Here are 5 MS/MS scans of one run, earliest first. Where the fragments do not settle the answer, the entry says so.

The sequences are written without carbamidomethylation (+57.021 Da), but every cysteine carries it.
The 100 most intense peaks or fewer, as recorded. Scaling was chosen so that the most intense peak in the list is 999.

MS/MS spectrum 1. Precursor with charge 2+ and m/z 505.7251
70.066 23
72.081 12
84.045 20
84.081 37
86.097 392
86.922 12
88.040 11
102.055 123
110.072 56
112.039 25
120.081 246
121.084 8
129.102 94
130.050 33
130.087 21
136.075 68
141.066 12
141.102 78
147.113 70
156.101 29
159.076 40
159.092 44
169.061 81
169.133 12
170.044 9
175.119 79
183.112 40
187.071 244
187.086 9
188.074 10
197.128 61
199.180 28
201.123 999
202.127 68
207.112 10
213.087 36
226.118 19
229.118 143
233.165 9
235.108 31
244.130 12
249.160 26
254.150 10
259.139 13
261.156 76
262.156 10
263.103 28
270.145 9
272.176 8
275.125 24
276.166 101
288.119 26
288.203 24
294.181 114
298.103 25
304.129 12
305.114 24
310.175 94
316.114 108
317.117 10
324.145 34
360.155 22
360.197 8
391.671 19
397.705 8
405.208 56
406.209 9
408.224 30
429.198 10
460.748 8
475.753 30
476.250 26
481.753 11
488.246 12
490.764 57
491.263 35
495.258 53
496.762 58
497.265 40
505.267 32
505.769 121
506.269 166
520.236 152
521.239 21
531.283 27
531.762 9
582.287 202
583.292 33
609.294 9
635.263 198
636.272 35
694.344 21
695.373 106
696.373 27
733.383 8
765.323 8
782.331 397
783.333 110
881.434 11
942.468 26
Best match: DIFDDETR
Assignment confidence: 95%
Precursor mass error: +0.4 ppm
Intensity explained: 51%
Neutral mass: 1009.436 Da
Annotation:
m/z 84.05: immonium E-18
m/z 86.10: immonium L/I
m/z 88.04: a1
m/z 102.06: immonium E
m/z 120.08: immonium F
m/z 121.08: immonium F iso1
m/z 175.12: y1
m/z 201.12: a2
m/z 202.13: a2 iso1
m/z 229.12: b2
m/z 235.11: internal FD-28
m/z 259.14: y2-17
m/z 263.10: internal FD
m/z 276.17: y2
m/z 391.67: y6(2+)
m/z 405.21: y3
m/z 406.21: y3 iso1
m/z 520.24: y4
m/z 521.24: y4 iso1
m/z 635.26: y5
m/z 636.27: y5 iso1
m/z 782.33: y6
m/z 783.33: y6 iso1

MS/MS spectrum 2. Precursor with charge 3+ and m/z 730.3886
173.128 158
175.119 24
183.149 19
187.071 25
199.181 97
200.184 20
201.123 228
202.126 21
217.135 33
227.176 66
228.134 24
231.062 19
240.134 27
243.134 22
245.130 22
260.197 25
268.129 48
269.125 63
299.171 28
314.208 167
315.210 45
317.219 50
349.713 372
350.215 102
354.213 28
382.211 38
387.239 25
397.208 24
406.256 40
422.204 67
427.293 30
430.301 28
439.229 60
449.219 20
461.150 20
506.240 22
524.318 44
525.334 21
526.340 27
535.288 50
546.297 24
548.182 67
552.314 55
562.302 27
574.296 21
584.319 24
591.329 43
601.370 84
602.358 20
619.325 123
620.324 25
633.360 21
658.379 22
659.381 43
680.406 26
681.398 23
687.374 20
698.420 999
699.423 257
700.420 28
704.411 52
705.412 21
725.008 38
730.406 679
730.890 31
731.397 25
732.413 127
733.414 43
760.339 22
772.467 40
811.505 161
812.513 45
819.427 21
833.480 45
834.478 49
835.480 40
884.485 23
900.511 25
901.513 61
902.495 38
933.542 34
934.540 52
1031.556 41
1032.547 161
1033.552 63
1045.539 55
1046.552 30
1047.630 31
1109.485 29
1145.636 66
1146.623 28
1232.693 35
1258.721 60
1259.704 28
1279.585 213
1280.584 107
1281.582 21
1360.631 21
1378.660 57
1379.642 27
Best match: LGPFGFISTEDDVLPGNLGIK
Assignment confidence: 99%
Precursor mass error: +1.1 ppm
Intensity explained: 55%
Neutral mass: 2188.144 Da
Annotation:
m/z 173.13: internal IS-28
m/z 201.12: internal IS
m/z 202.13: internal IS iso1
m/z 217.14: internal PF-28
m/z 228.13: internal NL
m/z 231.06: internal DD
m/z 245.13: internal PF
m/z 260.20: y2
m/z 269.13: internal PGN
m/z 317.22: y3
m/z 349.71: y7(2+)
m/z 350.22: y7(2+) iso1
m/z 382.21: internal LPGN
m/z 406.26: y8(2+)
m/z 430.30: y4
m/z 439.23: internal PGNLG
m/z 449.22: internal PFGF
m/z 461.15: internal TEDD
m/z 552.31: internal PGNLGI
m/z 562.30: y11-17(2+)
m/z 591.33: a6
m/z 601.37: y6
m/z 619.33: b6
m/z 620.32: b6 iso1
m/z 681.40: y7-17
m/z 698.42: y7
m/z 699.42: y7 iso1
m/z 700.42: y7 iso2
m/z 704.41: a7
m/z 705.41: a7 iso1
m/z 732.41: b7
m/z 733.41: b7 iso1
m/z 811.51: y8
m/z 812.51: y8 iso1
m/z 1279.59: b12
m/z 1280.58: b12 iso1
m/z 1281.58: b12 iso2
m/z 1360.63: b13-18
m/z 1378.66: b13

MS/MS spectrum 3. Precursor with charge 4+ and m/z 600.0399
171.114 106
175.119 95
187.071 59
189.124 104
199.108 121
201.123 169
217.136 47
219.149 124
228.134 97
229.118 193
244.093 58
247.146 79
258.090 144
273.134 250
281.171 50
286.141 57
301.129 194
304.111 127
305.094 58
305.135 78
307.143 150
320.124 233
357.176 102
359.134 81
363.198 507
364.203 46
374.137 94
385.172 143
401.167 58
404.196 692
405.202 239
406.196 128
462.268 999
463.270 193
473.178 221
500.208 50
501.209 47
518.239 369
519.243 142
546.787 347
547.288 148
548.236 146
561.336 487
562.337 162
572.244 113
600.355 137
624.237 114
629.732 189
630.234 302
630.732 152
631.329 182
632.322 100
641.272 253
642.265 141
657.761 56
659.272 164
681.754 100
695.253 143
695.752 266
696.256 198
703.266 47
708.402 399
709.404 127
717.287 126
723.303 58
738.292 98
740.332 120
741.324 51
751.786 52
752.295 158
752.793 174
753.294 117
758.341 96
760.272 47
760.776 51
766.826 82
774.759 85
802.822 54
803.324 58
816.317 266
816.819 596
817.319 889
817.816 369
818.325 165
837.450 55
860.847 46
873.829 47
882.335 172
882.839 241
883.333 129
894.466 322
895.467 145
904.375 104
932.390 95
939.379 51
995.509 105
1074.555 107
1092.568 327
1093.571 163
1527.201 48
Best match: NWGDVSVFGDLDPTGEFVVSTR
Assignment confidence: 99%
Precursor mass error: +0.8 ppm
Intensity explained: 40%
Neutral mass: 2396.130 Da
Annotation:
m/z 175.12: y1
m/z 273.13: a2
m/z 281.17: y5(2+)
m/z 286.14: internal GDL
m/z 301.13: b2
m/z 320.12: internal FGD
m/z 359.13: internal WGD
m/z 363.20: y3
m/z 364.20: y3 iso1
m/z 385.17: internal PTGE
m/z 401.17: internal GDLD
m/z 462.27: y4
m/z 463.27: y4 iso1
m/z 473.18: b4
m/z 546.79: y10(2+)
m/z 547.29: y10(2+) iso1
m/z 561.34: y5
m/z 562.34: y5 iso1
m/z 572.24: b5
m/z 641.27: b6-18
m/z 659.27: b6
m/z 708.40: y6
m/z 709.40: y6 iso1
m/z 740.33: b7-18
m/z 741.32: b7-17
m/z 758.34: b7
m/z 837.45: y7
m/z 894.47: y8
m/z 895.47: y8 iso1
m/z 995.51: y9
m/z 1074.56: y10-18
m/z 1092.57: y10
m/z 1093.57: y10 iso1

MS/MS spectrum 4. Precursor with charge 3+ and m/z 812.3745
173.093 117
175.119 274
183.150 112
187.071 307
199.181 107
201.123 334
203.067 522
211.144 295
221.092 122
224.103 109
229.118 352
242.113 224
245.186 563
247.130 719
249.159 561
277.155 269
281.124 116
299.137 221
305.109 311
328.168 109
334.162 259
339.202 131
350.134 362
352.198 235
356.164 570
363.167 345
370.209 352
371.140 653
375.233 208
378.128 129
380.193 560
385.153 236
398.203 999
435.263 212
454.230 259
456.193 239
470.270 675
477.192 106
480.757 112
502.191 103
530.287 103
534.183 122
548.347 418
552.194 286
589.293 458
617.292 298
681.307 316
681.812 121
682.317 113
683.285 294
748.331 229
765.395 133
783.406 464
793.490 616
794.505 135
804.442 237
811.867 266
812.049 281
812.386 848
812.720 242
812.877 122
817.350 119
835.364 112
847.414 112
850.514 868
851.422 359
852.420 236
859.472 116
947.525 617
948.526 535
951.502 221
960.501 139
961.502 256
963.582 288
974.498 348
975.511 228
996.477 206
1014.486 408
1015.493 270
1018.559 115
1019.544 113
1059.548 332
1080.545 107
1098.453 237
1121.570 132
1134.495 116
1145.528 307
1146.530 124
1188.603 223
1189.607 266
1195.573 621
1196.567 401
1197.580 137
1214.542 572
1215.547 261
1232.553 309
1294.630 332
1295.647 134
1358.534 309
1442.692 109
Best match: no peptide assigned
Neutral mass: 2434.102 Da

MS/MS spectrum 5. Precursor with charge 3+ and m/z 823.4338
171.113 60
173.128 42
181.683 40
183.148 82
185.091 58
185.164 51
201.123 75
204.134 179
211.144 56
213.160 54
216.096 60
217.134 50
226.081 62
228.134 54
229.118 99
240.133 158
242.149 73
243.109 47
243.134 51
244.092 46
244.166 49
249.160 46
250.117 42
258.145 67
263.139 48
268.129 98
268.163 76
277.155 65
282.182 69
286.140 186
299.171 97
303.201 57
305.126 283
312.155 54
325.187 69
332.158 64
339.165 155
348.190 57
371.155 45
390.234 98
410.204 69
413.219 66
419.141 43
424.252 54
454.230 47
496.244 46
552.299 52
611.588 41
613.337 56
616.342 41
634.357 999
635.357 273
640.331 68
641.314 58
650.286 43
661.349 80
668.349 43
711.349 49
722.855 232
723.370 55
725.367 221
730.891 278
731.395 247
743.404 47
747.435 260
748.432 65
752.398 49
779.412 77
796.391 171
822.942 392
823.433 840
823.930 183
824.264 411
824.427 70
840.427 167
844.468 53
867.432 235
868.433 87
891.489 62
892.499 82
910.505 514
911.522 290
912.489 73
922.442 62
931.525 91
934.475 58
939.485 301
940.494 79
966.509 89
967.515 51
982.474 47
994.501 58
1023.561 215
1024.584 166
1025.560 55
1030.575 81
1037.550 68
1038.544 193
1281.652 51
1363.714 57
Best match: LSFVDVGTGSLGQGLAVAAGMAYVGK
Assignment confidence: 90%
Precursor mass error: +0.6 ppm
Intensity explained: 19%
Neutral mass: 2467.280 Da
Annotation:
m/z 173.13: a2
m/z 201.12: b2
m/z 204.13: y2
m/z 303.20: y3
m/z 348.19: b3
m/z 661.35: b6
m/z 668.35: y6
m/z 725.37: y7
m/z 796.39: y8
m/z 823.43: prec(3+)
m/z 867.43: y9
m/z 868.43: y9 iso1
m/z 966.51: y10
m/z 967.52: y10 iso1
m/z 1037.55: y11

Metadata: The origin of the sample is Psylliodes chrysocephalus. Whole bodies of four females pooled, urea/thiourea extraction, chloroform/methanol precipitation, trypsin digestion in RapiGest, C18 StageTip cleanup; nano-LC reversed phase on Q Exactive HF, data-dependent top-10 HCD, label-free quantification in MaxQuant. Sample conditions: material: whole body, adult females (pool of 4). The protein sample was treated with trypsin for digestion. MS/MS fragmentation: HCD.